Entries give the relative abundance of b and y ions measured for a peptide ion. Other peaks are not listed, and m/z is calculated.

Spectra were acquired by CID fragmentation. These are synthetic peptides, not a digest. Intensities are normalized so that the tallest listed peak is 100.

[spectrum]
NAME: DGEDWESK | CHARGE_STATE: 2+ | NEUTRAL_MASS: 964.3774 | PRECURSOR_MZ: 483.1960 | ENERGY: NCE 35
MZ,relative abundance,label
147.113,5,y(1)
173.056,14,b(2)
234.145,36,y(2)
302.098,24,b(3)
363.187,23,y(3)
397.172,6,y(6)++
417.125,17,b(4)
425.682,7,y(7)++
549.267,34,y(4)
603.205,9,b(5)
664.294,100,y(5)
732.247,16,b(6)
793.336,23,y(6)
819.279,8,b(7)
850.358,1,y(7)

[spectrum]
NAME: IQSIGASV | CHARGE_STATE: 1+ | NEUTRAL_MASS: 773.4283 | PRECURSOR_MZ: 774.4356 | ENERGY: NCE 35
MZ,relative abundance,label
242.150,12,b(2)
276.155,2,y(3)
329.182,37,b(3)
333.177,5,y(4)
442.266,28,b(4)
446.261,42,y(5)
499.287,11,b(5)
533.293,100,y(6)
570.325,63,b(6)
657.357,57,b(7)
661.352,5,y(7)

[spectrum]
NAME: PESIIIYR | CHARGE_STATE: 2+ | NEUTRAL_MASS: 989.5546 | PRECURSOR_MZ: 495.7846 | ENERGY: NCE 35
MZ,relative abundance,label
175.119,2,y(1)
227.103,26,b(2)
314.135,11,b(3)
338.182,10,y(2)
339.221,1,y(5)++
427.219,9,b(4)
451.266,23,y(3)
540.303,7,b(5)
564.350,42,y(4)
653.387,3,b(6)
677.434,15,y(5)
764.466,100,y(6)
816.450,1,b(7)
893.509,17,y(7)

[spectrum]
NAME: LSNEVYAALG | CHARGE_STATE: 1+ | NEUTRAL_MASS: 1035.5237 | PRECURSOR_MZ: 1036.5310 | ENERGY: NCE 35
MZ,relative abundance,label
494.261,1,y(5)
543.277,1,b(5)
706.341,3,b(6)
777.378,7,b(7)
848.415,44,b(8)
961.499,100,b(9)

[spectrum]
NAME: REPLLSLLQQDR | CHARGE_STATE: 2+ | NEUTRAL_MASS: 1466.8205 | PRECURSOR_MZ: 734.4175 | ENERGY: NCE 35
MZ,relative abundance,label
286.151,19,b(2)
290.146,2,y(2)
348.706,5,b(6)++
383.204,3,b(3)
418.204,3,y(3)
486.777,1,y(8)++
496.288,9,b(4)
525.819,1,b(9)++
546.263,7,y(4)
589.848,3,b(10)++
591.846,3,y(10)++
609.372,18,b(5)
647.362,3,b(11)++
656.367,1,y(11)++
659.347,11,y(5)
696.404,14,b(6)
772.431,8,y(6)
809.488,23,b(7)
859.463,22,y(7)
922.572,31,b(8)
972.547,14,y(8)
1050.631,21,b(9)
1085.631,4,y(9)
1178.689,7,b(10)
1182.684,100,y(10)
1293.716,92,b(11)
1311.727,32,y(11)

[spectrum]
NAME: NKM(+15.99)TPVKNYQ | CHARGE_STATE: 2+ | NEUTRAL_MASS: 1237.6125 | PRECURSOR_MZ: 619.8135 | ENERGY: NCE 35
MZ,relative abundance,label
243.145,14,b(2)
310.140,15,y(2)
326.177,6,y(5)++
344.178,3,b(6)++
390.181,6,b(3)
408.226,3,b(7)++
424.183,7,y(3)
465.247,4,b(8)++
491.228,26,b(4)
498.745,4,y(8)++
546.779,100,b(9)++
552.278,25,y(4)
562.792,21,y(9)++
588.281,99,b(5)
651.346,4,y(5)
687.349,12,b(6)
748.399,74,y(6)
815.444,22,b(7)
849.446,47,y(7)
929.487,6,b(8)
996.482,40,y(8)
1092.551,33,b(9)

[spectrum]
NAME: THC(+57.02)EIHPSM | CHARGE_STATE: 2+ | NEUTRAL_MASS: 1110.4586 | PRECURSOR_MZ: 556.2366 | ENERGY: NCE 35
MZ,relative abundance,label
237.090,9,y(2)
239.114,50,b(2)
334.143,77,y(3)
389.669,11,b(6)++
399.145,10,b(3)
437.183,16,y(7)++
438.195,6,b(7)++
471.202,10,y(4)
481.711,34,b(8)++
505.713,38,y(8)++
528.187,21,b(4)
584.286,11,y(5)
641.271,21,b(5)
713.329,11,y(6)
778.330,100,b(6)
873.359,96,y(7)